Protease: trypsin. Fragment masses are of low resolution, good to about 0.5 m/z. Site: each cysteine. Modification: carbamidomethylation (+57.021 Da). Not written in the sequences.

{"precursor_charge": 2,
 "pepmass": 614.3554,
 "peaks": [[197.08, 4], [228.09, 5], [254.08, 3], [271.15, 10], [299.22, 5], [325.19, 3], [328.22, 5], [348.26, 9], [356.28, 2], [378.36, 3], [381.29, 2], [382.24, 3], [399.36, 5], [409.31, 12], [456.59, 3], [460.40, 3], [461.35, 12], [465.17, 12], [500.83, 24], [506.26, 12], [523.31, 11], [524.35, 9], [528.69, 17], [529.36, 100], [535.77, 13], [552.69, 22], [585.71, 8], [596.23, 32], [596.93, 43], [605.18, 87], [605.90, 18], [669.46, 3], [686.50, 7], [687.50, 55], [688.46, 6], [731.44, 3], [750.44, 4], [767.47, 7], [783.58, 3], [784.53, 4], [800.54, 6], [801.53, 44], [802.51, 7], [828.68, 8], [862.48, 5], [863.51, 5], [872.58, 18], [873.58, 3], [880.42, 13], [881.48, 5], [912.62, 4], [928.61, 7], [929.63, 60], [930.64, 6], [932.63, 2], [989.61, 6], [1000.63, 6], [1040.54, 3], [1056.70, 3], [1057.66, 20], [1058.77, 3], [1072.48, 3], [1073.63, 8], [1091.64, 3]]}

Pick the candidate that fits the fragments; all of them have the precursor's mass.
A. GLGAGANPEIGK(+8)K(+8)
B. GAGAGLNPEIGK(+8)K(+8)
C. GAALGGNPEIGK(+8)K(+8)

Choice A (GLGAGANPEIGK(+8)K(+8)).

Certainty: 99%
Ion assignments:
348.26,y3
461.35,y4
687.50,y6
801.53,y7
872.58,y8
929.63,y9
465.17,y9++
1000.63,y10
500.83,y10++
1057.66,y11
529.36,y11++
228.09,b3
299.22,b4
356.28,b5
767.47,b9
880.42,b10
1073.63,b12
669.46,y6-H2O
783.58,y7-H2O
784.53,y7-NH3
912.62,y9-NH3
1040.54,y11-NH3
409.31,b6-H2O
523.31,b7-H2O
750.44,b9-NH3
862.48,b10-H2O
863.51,b10-NH3
1056.70,b12-NH3
271.15,a4
328.22,a5
605.18,parent-H2O++
688.46,y6 isotope
802.51,y7 isotope
873.58,y8 isotope
881.48,b10 isotope
930.64,y9 isotope
1058.77,y11 isotope